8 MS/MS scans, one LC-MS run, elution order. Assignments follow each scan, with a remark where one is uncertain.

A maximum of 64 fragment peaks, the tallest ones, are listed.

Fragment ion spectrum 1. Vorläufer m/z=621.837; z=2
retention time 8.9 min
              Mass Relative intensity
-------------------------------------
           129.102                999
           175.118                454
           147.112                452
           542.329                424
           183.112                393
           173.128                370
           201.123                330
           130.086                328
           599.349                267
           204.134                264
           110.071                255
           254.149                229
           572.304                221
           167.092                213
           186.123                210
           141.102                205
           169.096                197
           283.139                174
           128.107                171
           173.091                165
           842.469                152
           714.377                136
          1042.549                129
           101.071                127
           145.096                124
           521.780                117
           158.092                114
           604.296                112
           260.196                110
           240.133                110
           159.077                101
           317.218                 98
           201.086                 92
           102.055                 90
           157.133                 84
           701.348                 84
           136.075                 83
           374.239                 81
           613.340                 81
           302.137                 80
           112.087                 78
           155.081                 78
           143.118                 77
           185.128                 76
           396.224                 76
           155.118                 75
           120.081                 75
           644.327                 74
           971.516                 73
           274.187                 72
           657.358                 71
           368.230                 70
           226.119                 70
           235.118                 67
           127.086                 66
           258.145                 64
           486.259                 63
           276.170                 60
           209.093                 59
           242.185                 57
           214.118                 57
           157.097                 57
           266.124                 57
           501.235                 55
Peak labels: {"Imm-E": 102.06, "y1-18": 129.10, "y1-17": 130.09, "y1": 147.11, "a2": 173.13, "b2-18": 183.11, "b2": 201.12, "y2-18": 242.19, "b3-18": 254.15, "y2": 260.20, "PAN internal": 283.14, "TAE internal": 302.14, "y3": 374.24, "PANL internal": 396.22, "y8^2+": 486.26, "y9^2+": 521.78, "y5": 542.33, "y10^2+": 572.30, "b6": 701.35, "y6": 714.38, "y7": 842.47, "y8": 971.52, "y9": 1042.55}
Peptide: VTAEKD[Carbamidomethyl]PANLK
Confidence: 60%
Close rivals: VTAEK[Carbamidomethyl]DPANLK (15%)
Same sequence; the site is what is uncertain.
Precursor neutral mass: 1241.659 Da

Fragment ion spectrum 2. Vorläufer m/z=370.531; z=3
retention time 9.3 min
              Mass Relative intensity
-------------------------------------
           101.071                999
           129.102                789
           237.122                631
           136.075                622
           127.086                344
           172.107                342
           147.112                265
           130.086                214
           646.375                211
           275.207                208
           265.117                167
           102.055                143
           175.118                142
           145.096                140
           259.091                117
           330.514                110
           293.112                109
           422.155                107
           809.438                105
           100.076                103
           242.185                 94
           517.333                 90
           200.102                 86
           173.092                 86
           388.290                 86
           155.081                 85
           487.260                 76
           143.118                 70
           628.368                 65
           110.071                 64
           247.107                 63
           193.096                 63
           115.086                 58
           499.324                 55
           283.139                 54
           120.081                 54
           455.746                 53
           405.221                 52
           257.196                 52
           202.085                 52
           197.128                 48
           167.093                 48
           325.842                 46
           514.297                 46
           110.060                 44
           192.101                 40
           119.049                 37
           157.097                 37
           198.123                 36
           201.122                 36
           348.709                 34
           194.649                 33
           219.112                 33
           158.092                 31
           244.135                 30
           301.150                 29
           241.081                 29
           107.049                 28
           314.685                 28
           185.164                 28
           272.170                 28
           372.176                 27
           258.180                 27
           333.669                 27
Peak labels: {"a1": 101.07, "Imm-E": 102.06, "y1-18": 129.10, "y1-17": 130.09, "Imm-Y": 136.08, "AT-28 internal": 145.10, "y1": 147.11, "AT-18 internal": 155.08, "a2": 172.11, "AT internal": 173.09, "y3^2+": 194.65, "b2": 200.10, "TY-28 internal": 237.12, "EE-18 internal": 241.08, "IK internal": 242.19, "TY-18 internal": 247.11, "y2-18": 257.20, "y2-17": 258.18, "EE internal": 259.09, "TY internal": 265.12, "y2": 275.21, "b3-18": 283.14, "YE internal": 293.11, "b3": 301.15, "y5-18^2+": 314.69, "EEI internal": 372.18, "y3": 388.29, "y6^2+": 405.22, "YEE internal": 422.16, "y7^2+": 455.75, "y4-18": 499.32, "y4": 517.33, "y5-18": 628.37, "y5": 646.38, "y6": 809.44}
Peptide: [Carbamidomethyl]-AATYEEIKK
Confidence: 70%
Close rivals: nothing close
Precursor neutral mass: 1108.571 Da

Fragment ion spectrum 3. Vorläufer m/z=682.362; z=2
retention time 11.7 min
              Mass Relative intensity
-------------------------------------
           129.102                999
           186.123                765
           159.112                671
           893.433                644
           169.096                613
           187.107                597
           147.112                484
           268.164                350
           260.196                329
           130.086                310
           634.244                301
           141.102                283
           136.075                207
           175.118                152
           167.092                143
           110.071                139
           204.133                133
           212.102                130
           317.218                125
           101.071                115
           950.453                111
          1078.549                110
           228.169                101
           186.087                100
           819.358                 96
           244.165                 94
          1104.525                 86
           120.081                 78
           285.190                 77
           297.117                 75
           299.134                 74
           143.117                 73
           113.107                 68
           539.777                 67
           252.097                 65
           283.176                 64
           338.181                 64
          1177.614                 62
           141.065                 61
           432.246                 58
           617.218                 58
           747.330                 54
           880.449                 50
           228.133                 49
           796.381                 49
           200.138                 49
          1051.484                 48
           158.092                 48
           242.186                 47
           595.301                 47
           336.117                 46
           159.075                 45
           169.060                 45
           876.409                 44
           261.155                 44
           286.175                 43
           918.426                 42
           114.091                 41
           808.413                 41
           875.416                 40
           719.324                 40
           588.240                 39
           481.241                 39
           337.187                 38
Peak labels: {"y1-18": 129.10, "y1-17": 130.09, "Imm-Y": 136.08, "y1": 147.11, "a2": 159.11, "b2-18": 169.10, "b2": 187.11, "PN internal": 212.10, "y2-18": 242.19, "y2": 260.20, "b3-18": 268.16, "K[Carbamidomethyl]P internal": 283.18, "VK[Carbamidomethyl] internal": 285.19, "b3": 286.18, "PNS internal": 299.13, "YGD internal": 336.12, "y4": 432.25, "y9^2+": 539.78, "y5": 595.30, "PNSYGD internal": 634.24, "y7": 796.38, "y8-18": 875.42, "y8-17": 876.41, "y8": 893.43, "y9": 1078.55, "b10": 1104.53, "y10": 1177.61}
Peptide: SVVK[Carbamidomethyl]PNSYGDIK
Confidence: 75%
Close rivals: nothing close
Precursor neutral mass: 1362.709 Da

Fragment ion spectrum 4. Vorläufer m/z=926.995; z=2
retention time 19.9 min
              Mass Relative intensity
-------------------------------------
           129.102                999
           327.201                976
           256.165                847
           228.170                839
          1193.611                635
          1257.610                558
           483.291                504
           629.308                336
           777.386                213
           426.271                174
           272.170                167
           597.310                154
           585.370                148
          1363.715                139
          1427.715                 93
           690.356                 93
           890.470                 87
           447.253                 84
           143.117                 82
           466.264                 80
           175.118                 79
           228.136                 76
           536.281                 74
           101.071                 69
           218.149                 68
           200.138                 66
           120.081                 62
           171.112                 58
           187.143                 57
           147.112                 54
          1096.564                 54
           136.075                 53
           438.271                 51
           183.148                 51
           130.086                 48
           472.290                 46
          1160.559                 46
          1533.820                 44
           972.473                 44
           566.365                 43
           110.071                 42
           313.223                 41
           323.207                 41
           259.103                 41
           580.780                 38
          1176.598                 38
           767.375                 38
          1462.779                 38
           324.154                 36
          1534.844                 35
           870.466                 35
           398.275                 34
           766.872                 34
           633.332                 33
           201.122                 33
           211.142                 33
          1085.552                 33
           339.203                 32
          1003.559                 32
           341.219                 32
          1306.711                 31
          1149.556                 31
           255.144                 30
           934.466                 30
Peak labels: {"a1": 129.10, "VA-28 internal": 143.12, "VA internal": 171.11, "y1": 175.12, "LP-28 internal": 183.15, "LS internal": 201.12, "LP internal": 211.14, "a2": 228.17, "y2-17": 255.14, "b2": 256.17, "y2": 272.17, "PPE internal": 324.15, "b3": 327.20, "AVGL internal": 341.22, "a4": 398.28, "b4": 426.27, "y4": 472.29, "b5": 483.29, "y10^2+": 580.78, "y5": 585.37, "y11-64^2+": 597.31, "y11^2+": 629.31, "y8-64": 870.47, "y8": 934.47, "y10-64": 1096.56, "y10": 1160.56, "y11-64": 1193.61, "y11": 1257.61, "y13-64": 1363.72, "y13": 1427.72, "y14-64": 1462.78, "y15-64": 1533.82}
Peptide: [Carbamidomethyl]-VVAVGLPPESM[Oxidation]DLSIPR
Confidence: 75%
Close rivals: nothing close
Precursor neutral mass: 1851.975 Da

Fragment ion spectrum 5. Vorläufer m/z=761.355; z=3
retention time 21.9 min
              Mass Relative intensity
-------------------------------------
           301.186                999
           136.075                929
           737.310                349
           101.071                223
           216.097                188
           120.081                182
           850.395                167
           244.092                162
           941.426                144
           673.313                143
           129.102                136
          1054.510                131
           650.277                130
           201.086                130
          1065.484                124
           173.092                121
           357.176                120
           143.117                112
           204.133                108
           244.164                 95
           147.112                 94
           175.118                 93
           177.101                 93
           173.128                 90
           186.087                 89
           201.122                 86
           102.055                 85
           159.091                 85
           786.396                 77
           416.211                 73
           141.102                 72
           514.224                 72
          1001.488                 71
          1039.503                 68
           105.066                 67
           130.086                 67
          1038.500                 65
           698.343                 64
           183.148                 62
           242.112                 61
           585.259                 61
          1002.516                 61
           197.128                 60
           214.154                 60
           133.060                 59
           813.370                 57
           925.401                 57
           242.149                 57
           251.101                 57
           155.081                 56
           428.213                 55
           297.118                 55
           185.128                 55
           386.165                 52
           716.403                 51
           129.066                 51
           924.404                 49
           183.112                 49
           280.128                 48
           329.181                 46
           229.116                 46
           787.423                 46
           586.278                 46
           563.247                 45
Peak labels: {"Imm-Q": 101.07, "Imm-E": 102.06, "y1-18": 129.10, "y1-17": 130.09, "Imm-Y": 136.08, "y1": 147.11, "a2": 173.09, "b2": 201.09, "y2": 244.16, "SQL internal": 329.18, "LDQ internal": 357.18, "b4": 386.17, "y3": 416.21, "QALD internal": 428.21, "b5": 514.22, "y4": 563.25, "b6": 585.26, "y5-64": 586.28, "y5": 650.28, "y6-64": 673.31, "b7": 698.34, "y6": 737.31, "y7-64": 786.40, "b8": 813.37, "y7": 850.40, "b9-17": 924.40, "b9-17 isotope": 925.40, "b9": 941.43, "y9-64": 1001.49, "b10": 1054.51, "y9": 1065.48}
Peptide: AEGQQALDQLYSQLSSM[Oxidation]D[Carbamidomethyl]PK
Confidence: 50%
Close rivals: nothing close
Precursor neutral mass: 2281.043 Da

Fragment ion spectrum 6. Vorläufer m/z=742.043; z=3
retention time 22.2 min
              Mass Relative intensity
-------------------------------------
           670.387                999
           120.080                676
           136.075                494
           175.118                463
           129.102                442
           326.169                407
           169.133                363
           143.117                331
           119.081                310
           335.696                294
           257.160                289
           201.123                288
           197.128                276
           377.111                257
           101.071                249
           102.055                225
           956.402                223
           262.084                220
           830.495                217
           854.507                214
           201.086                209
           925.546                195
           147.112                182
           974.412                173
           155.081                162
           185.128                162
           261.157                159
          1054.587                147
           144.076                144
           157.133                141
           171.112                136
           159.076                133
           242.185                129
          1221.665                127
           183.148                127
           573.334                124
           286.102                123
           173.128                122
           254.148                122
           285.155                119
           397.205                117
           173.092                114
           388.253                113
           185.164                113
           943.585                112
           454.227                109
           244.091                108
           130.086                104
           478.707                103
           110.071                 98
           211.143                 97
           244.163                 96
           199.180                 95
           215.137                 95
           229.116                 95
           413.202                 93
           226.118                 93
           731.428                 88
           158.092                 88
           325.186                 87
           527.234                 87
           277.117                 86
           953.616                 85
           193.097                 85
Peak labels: {"Imm-E": 102.06, "Imm-F": 120.08, "y1-17": 158.09, "y1": 175.12, "APG internal": 226.12, "PGV internal": 254.15, "b3": 325.19, "PVE internal": 326.17, "y6^2+": 335.70, "PVEA internal": 397.21, "SPVE internal": 413.20, "b4": 454.23, "y5": 573.33, "y6": 670.39, "y8": 854.51, "y9": 925.55, "b9-18": 956.40, "b9": 974.41, "y10": 1054.59}
Peptide: [Carbamidomethyl]-GPIENDGFSPVEAIAPGVIER
Confidence: 30%
Close rivals: nothing close
Precursor neutral mass: 2223.107 Da

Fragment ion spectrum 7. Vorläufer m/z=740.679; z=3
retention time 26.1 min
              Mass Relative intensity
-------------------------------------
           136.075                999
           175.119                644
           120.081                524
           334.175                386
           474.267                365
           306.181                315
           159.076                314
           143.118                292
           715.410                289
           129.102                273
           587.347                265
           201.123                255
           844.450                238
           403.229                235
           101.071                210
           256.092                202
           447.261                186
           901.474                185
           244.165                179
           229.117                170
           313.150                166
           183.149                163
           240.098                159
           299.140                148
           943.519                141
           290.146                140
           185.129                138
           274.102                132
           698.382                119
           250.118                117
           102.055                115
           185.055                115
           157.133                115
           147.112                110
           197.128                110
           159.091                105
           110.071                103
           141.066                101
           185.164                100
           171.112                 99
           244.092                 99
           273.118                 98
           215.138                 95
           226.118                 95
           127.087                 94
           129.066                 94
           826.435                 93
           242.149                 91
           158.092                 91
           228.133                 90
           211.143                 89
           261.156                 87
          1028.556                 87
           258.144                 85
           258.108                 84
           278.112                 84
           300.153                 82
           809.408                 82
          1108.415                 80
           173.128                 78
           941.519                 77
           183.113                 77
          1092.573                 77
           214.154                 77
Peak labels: {"Imm-Q": 101.07, "Imm-E": 102.06, "Imm-Y": 136.08, "y1-17": 158.09, "y1": 175.12, "y2-17": 273.12, "YGG internal": 278.11, "y2": 290.15, "AID internal": 300.15, "y3": 403.23, "y4": 474.27, "y5": 587.35, "y6-17": 698.38, "y6": 715.41, "y7-18": 826.44, "y7": 844.45, "y8": 943.52}
Peptide: [Carbamidomethyl]-YYGGC[Carbamidomethyl]EYVDIVEQLAIDR
Confidence: 35%
Close rivals: nothing close
Precursor neutral mass: 2219.015 Da

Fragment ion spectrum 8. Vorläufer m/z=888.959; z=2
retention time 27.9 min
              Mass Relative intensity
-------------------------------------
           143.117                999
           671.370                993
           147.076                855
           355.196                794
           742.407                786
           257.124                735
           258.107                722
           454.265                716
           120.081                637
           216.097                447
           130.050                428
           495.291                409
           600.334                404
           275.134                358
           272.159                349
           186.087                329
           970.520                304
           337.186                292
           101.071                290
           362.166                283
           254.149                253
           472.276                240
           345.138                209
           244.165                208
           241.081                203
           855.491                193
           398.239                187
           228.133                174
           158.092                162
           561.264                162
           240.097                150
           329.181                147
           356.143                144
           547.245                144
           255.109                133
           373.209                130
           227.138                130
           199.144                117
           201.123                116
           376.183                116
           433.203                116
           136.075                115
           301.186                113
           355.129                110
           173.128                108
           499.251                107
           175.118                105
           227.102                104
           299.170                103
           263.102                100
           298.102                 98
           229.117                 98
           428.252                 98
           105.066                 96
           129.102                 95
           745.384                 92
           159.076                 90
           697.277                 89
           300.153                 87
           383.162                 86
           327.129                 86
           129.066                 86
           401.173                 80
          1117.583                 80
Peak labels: {"Imm-Q": 101.07, "Imm-F": 120.08, "y1-18": 129.07, "y1-17": 130.05, "a1": 143.12, "y1": 147.08, "NA-28 internal": 158.09, "AS internal": 159.08, "TV-28 internal": 173.13, "NA internal": 186.09, "TV internal": 201.12, "SQ internal": 216.10, "VQ internal": 228.13, "ID internal": 229.12, "a2": 244.17, "b2-18": 254.15, "y2-18": 257.12, "y2-17": 258.11, "DF internal": 263.10, "b2": 272.16, "y2": 275.13, "VQA internal": 299.17, "AID internal": 300.15, "TVQ internal": 329.18, "y3-17": 345.14, "b3-18": 355.20, "y3": 362.17, "b3": 373.21, "IDF internal": 376.18, "NASQ internal": 401.17, "y4": 433.20, "b4-18": 454.27, "b4": 472.28, "y5": 547.25, "b5": 600.33, "b6": 671.37, "b7": 742.41, "b8": 855.49, "b9": 970.52, "b10": 1117.58}
Peptide: [Carbamidomethyl]-ITTVQAAIDFINASQQ
Confidence: 75%
Close rivals: nothing close
Precursor neutral mass: 1775.903 Da

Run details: Proteins were subjected to digestion with trypsin. Recorded with HCD fragmentation (instrument: Q Exactive HF).